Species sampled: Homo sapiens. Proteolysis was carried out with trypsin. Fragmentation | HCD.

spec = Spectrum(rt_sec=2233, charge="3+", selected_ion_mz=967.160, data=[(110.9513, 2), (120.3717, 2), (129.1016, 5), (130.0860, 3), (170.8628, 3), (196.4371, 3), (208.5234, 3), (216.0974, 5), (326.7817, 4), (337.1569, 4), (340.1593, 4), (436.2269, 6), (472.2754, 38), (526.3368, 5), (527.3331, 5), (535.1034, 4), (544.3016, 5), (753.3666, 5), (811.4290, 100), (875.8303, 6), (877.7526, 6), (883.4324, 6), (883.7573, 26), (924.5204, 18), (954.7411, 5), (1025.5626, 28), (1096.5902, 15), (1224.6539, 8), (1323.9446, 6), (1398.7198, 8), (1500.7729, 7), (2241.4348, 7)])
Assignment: LKGQVSQETLSEEASSQATLPNQPVEK picked at isotope +1 - 90%
Modifications: none
Molecular formula: C122H204N34O47
Matched intensity: 67%
Bond coverage: 8 of 26
Protein match: Fanconi anemia group I protein (FANCI, Q9NVI1)
Residues: 1106-1132
Species: Homo sapiens
Observed mass: 2898.458 Da (M+1 peak)
Ion assignments: y4+ = 472.28, y7+ = 811.43, y8+ = 924.52, y9+ = 1025.56, y10+ = 1096.59, y11+ = 1224.65, y13+ = 1398.72, b5+ = 526.34, y1-H2O+ = 129.10, y1-NH3+ = 130.09, internal SQ = 216.10, internal PNQ = 340.16